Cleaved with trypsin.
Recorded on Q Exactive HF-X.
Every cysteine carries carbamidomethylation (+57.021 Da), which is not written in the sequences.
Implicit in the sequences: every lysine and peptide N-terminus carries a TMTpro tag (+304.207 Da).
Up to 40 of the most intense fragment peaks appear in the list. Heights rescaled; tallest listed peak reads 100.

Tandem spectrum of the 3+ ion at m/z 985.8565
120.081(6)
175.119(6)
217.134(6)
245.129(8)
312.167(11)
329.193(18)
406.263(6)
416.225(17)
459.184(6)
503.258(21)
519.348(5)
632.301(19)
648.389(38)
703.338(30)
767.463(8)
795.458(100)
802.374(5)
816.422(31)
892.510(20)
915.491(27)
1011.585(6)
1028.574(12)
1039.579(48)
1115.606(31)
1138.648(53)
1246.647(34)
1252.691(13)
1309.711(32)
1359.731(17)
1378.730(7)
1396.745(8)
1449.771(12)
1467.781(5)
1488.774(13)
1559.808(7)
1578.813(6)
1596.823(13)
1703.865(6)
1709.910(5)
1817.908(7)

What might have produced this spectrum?
TLEFPFVNGSAEIMSLVLAESSPGR (firm, 99%)

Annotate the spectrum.
m/z 120.081: Imm-F
m/z 175.119: y1
m/z 217.134: int FP-CO
m/z 245.129: int FP
m/z 312.167: y3-NH3
m/z 329.193: y3
m/z 406.263: b1
m/z 416.225: y4
m/z 503.258: y5
m/z 519.348: b2
m/z 632.301: y6
m/z 648.389: b3
m/z 703.338: y7
m/z 767.463: a4
m/z 795.458: b4
m/z 816.422: y8
m/z 892.510: b5
m/z 915.491: y9
m/z 1011.585: a6
m/z 1028.574: y10
m/z 1039.579: b6
m/z 1115.606: y11
m/z 1138.648: b7
m/z 1246.647: y12
m/z 1252.691: b8
m/z 1309.711: b9
m/z 1359.731: y13
m/z 1378.730: b10-H2O
m/z 1396.745: b10
m/z 1449.771: b11-H2O
m/z 1467.781: b11
m/z 1488.774: y14
m/z 1559.808: y15
m/z 1578.813: b12-H2O
m/z 1596.823: b12
m/z 1703.865: y17
m/z 1709.910: b13
m/z 1817.908: y18

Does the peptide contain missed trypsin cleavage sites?
It has none.

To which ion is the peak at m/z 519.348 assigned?
Identity of m/z 519.348: b2 - the first 2 residues (TL), charge 1+.

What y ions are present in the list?
y1, y3, y4, y5, y6, y7, y8, y9, y10, y11, y12, y13, y14, y15, y17 and y18.

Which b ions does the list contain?
b1, b2, b3, b4, b5, b6, b7, b8, b9, b10, b11, b12 and b13.